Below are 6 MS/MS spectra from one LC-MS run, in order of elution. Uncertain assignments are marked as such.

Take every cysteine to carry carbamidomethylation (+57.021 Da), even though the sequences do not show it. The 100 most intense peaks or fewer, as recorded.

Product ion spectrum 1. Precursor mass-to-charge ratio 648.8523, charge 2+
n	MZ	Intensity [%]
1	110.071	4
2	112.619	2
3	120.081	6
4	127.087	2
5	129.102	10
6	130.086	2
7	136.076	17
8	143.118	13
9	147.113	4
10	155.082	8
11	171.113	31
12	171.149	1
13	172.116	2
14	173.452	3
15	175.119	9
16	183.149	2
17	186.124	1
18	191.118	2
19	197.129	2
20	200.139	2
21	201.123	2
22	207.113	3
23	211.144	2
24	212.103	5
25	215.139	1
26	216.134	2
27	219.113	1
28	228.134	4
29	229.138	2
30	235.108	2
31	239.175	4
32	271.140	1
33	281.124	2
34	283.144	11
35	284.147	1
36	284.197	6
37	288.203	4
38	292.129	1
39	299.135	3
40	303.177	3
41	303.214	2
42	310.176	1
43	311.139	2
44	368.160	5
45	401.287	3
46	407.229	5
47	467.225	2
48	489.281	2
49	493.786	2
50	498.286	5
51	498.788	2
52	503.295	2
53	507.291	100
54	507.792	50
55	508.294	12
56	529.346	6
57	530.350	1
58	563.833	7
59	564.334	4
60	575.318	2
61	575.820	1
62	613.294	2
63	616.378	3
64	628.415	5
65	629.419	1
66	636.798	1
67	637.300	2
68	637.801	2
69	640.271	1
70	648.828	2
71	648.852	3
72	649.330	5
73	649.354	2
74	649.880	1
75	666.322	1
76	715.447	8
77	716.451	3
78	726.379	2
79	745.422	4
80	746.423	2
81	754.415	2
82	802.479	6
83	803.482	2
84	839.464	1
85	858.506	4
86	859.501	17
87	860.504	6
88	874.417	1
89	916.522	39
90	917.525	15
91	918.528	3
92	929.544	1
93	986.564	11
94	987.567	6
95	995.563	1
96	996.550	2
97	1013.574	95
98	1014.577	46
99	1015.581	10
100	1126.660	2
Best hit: FYGALELAEKR - very high
Molecular formula: C60H93N15O17; Backbone bonds with an ion: 9 of 10; Peptide ends: one end was not made by the enzyme
Peak identities: 175.119 (y1); 303.214 (y2); 503.295 (y4); 616.378 (y5); 745.422 (y6); 858.506 (y7); 929.544 (y8); 986.564 (y9); 493.786 (y9++); 575.318 (y10++); 311.139 (b2); 368.160 (b3); 283.144 (a2); 648.852 (prec++); 120.081 (imm F); 136.076 (imm Y); 284.147 (a2 M+1); 575.820 (y10++ M+1); 649.354 (prec++ M+1); 746.423 (y6 M+1); 987.567 (y9 M+1)

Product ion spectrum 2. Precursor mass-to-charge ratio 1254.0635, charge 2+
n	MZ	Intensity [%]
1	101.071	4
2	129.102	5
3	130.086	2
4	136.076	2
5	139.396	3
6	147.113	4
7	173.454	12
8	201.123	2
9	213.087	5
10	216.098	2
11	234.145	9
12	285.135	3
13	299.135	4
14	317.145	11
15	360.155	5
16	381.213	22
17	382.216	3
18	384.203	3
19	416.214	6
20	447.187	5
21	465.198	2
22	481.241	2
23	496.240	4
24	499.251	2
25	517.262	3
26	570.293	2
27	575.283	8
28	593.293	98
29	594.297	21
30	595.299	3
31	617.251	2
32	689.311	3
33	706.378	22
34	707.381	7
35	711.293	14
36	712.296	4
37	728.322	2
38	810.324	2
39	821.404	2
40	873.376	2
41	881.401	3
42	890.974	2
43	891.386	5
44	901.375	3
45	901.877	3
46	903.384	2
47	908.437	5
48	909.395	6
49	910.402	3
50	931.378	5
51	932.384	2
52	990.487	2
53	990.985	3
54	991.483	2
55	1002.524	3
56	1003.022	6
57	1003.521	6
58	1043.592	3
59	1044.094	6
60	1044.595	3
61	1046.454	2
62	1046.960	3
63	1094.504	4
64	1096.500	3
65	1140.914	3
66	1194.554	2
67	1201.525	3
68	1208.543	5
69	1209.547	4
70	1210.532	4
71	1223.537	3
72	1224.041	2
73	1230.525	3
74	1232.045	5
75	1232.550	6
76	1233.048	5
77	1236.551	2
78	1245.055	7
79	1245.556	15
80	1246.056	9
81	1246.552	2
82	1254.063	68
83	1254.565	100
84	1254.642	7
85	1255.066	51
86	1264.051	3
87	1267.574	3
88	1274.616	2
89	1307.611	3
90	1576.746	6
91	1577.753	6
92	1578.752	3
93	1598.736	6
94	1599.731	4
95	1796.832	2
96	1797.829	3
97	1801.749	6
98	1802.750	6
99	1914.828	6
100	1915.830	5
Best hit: unassigned

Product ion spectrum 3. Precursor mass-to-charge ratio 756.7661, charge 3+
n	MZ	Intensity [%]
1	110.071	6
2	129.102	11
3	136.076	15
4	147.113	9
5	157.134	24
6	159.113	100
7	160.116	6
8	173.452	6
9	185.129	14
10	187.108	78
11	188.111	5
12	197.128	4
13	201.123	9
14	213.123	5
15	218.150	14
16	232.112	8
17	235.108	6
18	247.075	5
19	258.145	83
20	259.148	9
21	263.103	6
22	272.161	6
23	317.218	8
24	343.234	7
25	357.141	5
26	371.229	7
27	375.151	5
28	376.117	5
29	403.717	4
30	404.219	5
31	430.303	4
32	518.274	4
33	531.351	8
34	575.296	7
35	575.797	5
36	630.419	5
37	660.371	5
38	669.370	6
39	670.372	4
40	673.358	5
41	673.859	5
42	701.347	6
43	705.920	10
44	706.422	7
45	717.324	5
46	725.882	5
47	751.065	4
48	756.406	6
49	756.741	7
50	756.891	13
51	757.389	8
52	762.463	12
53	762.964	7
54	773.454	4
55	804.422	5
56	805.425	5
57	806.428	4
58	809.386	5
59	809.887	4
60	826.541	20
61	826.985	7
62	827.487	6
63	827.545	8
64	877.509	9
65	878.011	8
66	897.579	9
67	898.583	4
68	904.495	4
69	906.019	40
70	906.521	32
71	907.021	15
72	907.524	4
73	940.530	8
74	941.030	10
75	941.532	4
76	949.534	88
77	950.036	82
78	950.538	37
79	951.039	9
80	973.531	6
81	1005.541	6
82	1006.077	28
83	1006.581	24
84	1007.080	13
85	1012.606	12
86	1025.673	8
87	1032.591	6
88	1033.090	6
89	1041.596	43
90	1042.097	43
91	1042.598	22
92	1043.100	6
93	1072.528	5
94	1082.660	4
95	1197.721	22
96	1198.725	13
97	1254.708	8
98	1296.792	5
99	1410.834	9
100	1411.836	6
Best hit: SVALSGTEINVGDKAPVVTLVAK - very high
Molecular formula: C100H174N26O33; Backbone bonds with an ion: 19 of 22; Peptide ends: one end was not made by the enzyme
Peak identities: 147.113 (y1); 218.150 (y2); 317.218 (y3); 159.113 (y3++); 430.303 (y4); 531.351 (y5); 630.419 (y6); 826.541 (y8); 897.579 (y9); 1025.673 (y10); 1197.721 (y12); 1296.792 (y13); 1410.834 (y14); 705.920 (y14++); 762.463 (y15++); 826.985 (y16++); 877.509 (y17++); 906.019 (y18++); 949.534 (y19++); 1006.077 (y20++); 1041.596 (y21++); 187.108 (b2); 258.145 (b3); 371.229 (b4); 129.102 (y1-H2O); 201.123 (y2-NH3); 940.530 (y19-H2O++); 1032.591 (y21-H2O++); 343.234 (a4); 157.134 (internal AL-CO); 185.129 (internal AL); 197.128 (internal PV); 272.161 (internal ALS); 375.151 (internal SGTE); 188.111 (b2 M+1); 259.148 (b3 M+1); 706.422 (y14++ M+1); 762.964 (y15++ M+1); 827.487 (y16++ M+1); 827.545 (y8 M+1); 878.011 (y17++ M+1); 898.583 (y9 M+1); 906.521 (y18++ M+1); 907.021 (y18++ M+2); 907.524 (y18++ M+3); 941.030 (y19-H2O++ M+1); 941.532 (y19-H2O++ M+2); 950.036 (y19++ M+1); 950.538 (y19++ M+2); 951.039 (y19++ M+3); 1006.581 (y20++ M+1); 1007.080 (y20++ M+2); 1033.090 (y21-H2O++ M+1); 1042.097 (y21++ M+1); 1042.598 (y21++ M+2); 1043.100 (y21++ M+3); 1198.725 (y12 M+1); 1411.836 (y14 M+1)

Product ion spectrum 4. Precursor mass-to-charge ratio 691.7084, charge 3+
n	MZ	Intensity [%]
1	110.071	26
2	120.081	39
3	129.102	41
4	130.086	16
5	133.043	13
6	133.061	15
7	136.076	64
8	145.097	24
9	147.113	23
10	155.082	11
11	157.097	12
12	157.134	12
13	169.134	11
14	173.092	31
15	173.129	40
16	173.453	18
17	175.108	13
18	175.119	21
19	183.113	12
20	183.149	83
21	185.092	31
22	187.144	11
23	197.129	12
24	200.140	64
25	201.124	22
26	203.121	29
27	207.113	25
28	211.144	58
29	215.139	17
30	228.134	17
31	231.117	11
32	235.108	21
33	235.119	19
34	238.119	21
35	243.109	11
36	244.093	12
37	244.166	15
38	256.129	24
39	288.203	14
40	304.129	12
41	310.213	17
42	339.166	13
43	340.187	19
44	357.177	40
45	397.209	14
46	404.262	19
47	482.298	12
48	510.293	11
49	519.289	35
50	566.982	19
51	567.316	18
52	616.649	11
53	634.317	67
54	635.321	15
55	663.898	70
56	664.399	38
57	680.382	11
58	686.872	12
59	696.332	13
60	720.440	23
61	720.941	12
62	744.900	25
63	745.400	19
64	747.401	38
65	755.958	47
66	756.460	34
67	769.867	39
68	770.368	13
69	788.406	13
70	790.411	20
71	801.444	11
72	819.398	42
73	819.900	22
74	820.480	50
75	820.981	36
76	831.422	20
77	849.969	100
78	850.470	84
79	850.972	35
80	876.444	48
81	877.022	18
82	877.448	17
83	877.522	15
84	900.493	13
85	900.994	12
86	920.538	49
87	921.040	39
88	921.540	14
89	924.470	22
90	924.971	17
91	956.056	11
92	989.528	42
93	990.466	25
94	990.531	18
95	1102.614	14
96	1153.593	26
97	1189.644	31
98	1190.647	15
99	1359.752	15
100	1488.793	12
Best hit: ATTTPIEGLSLLEIN[Deamidated]DKTR - very high
Molecular formula: C89H153N23O33; Backbone bonds with an ion: 15 of 18
Peak identities: 175.119 (y1); 404.262 (y3); 519.289 (y4); 634.317 (y5); 747.401 (y6); 876.444 (y7); 989.528 (y8); 1102.614 (y9); 1189.644 (y10); 1359.752 (y12); 680.382 (y12++); 1488.793 (y13); 744.900 (y13++); 801.444 (y14++); 849.969 (y15++); 900.493 (y16++); 173.092 (b2); 155.082 (b2-H2O); 256.129 (b3-H2O); 357.177 (b4-H2O); 145.097 (a2); 340.187 (internal PIE); 397.209 (internal PIEG); 510.293 (internal PIEGL); 635.321 (y5 M+1); 745.400 (y13++ M+1); 850.470 (y15++ M+1); 850.972 (y15++ M+2); 877.448 (y7 M+1); 900.994 (y16++ M+1); 990.531 (y8 M+1); 1190.647 (y10 M+1)

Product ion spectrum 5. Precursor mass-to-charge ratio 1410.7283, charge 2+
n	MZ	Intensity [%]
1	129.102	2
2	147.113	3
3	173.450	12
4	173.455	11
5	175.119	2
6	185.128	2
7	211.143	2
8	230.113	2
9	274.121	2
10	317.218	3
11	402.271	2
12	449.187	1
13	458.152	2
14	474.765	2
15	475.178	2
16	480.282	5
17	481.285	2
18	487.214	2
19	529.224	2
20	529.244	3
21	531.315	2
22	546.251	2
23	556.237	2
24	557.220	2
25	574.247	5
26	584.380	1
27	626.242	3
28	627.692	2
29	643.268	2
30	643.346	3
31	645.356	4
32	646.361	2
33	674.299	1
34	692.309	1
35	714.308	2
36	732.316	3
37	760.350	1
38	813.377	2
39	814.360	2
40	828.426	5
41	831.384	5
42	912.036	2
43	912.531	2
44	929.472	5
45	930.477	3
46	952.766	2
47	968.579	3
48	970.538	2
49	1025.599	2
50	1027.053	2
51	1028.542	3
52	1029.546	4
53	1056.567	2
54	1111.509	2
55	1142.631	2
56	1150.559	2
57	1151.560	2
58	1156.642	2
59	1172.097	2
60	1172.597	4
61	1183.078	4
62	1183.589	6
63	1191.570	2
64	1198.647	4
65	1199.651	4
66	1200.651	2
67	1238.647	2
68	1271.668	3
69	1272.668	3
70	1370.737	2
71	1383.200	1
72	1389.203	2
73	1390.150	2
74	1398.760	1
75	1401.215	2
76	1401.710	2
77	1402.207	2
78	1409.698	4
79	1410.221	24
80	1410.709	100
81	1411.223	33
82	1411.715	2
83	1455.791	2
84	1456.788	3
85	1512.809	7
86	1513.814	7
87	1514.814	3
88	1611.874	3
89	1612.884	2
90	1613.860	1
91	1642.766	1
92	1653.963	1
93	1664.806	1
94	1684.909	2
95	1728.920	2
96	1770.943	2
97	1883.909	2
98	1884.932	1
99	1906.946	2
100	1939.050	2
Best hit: AMAATTYGNPLTEKVDMGPLINEAAIK at M+1 - low; else AMAATTYGN[Deamidated]PLTEKVDMGPLINEAAIK - low
The extra dalton could be deamidation or an isotope peak.
Peak identities for the leading candidate: 147.113 (y1); 402.271 (y4); 531.315 (y5); 645.356 (y6); 968.579 (y9); 1025.599 (y10); 1156.642 (y11); 1271.668 (y12); 1370.737 (y13); 1728.920 (y16); 1939.050 (y18); 1027.053 (y19++); 274.121 (b3); 129.102 (y1-H2O); 529.244 (b6-H2O); 692.309 (b7-H2O); 1401.215 (prec-H2O++); 1410.221 (prec++); 646.361 (y6 M+1); 1272.668 (y12 M+1); 1401.710 (prec-H2O++ M+1); 1402.207 (prec-H2O++ M+2)

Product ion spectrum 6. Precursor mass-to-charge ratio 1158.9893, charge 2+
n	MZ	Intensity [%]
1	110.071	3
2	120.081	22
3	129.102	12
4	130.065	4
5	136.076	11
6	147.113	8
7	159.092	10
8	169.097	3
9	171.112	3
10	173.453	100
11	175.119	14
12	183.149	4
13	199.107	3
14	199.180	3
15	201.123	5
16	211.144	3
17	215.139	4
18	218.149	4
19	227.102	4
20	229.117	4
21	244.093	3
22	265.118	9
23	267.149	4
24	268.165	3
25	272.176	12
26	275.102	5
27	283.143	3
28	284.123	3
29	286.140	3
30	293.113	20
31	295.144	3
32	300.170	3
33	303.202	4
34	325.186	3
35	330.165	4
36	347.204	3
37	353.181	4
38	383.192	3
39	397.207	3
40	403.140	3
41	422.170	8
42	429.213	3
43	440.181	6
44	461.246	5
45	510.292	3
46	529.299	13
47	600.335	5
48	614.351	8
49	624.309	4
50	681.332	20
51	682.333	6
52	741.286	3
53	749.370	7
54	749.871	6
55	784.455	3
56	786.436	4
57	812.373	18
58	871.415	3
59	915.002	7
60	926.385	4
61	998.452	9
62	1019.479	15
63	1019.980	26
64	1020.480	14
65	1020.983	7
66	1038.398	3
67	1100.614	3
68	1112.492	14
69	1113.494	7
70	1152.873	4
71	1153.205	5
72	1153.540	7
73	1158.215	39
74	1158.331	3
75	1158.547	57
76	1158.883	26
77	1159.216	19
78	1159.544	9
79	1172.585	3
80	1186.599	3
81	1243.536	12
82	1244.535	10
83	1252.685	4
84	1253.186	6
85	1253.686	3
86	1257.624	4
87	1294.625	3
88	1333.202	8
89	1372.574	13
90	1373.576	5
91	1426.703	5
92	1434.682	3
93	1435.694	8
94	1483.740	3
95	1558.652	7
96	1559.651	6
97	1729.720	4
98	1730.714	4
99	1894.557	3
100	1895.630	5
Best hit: EYFFGNWEMNWMGYNTAR at M+1 - very high
Molecular formula: C107H138N26O29S2; Backbone bonds with an ion: 14 of 17
Peak identities: 175.119 (y1); 347.204 (y3); 461.246 (y4); 624.309 (y5); 681.332 (y6); 812.373 (y7); 998.452 (y8); 1112.492 (y9); 1243.536 (y10); 1372.574 (y11); 1558.652 (y12); 1729.720 (y14); 293.113 (b2); 440.181 (b3); 275.102 (b2-H2O); 422.170 (b3-H2O); 741.286 (b6-NH3); 926.385 (b7-H2O); 265.118 (a2); 120.081 (imm F); 136.076 (imm Y); 159.092 (imm W); 682.333 (y6 M+1); 1113.494 (y9 M+1); 1244.535 (y10 M+1); 1373.576 (y11 M+1); 1559.651 (y12 M+1); 1730.714 (y14 M+1)

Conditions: The study's record names Sulfurospirillum multivorans and Sulfurospirillum cavolei NBRC 109482. Conditions of this sample: material: cells; extract: crude extract, short SDS gel cleanup. The digest was prepared with trypsin. Spectra from Orbitrap Fusion, fragmentation method HCD.